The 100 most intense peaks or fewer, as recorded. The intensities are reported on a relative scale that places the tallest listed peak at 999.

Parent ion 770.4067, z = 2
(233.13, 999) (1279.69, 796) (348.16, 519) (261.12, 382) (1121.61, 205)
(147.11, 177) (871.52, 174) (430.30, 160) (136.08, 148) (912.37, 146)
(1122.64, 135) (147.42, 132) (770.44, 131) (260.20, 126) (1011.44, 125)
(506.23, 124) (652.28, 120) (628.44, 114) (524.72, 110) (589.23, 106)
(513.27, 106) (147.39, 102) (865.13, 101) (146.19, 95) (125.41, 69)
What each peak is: y1 +K (147.11) | y2 +I (260.20) | y4 +AV (430.30) | y6 +VV (628.44) | y9 +AGD (871.52) | y11 +SY (1121.61) | y13 +SA (1279.69) | b2 +PY (261.12) | b3 +S (348.16) | b5 +AS (506.23) | b9 (912.37) | b10 +V (1011.44) | a2 (233.13) | Imm-Y (136.08)
Call: PYSASYAGDVVAVIK
Confidence: 0.99
Modifications: none
Elemental formula: C71H110N16O22
Mass error: +0.5 ppm
Intensity explained: 78%
Protein match: aldehyde dehydrogenase (NAD(+)) (LOC113503573, A0A7E5WMP6)
Location: 124-138
Organism: Trichoplusia ni
Neutral mass: 1538.799 Da
Residues the ladder does not order: P1-Y2, A7-D9, A12-V13

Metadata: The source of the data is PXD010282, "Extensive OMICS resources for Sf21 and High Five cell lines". Species in the dataset: Spodoptera frugiperda and Trichoplusia ni. Sample details: strain: High Five; material: cells; extract: tryptic peptides, high pH reversed-phase prefractionated; method: MaxQuant Andromeda peak list, HCD FTMS. Protease for the digest: trypsin. Where isotope peaks gave a fragment's charge, it was converted to its singly charged m/z.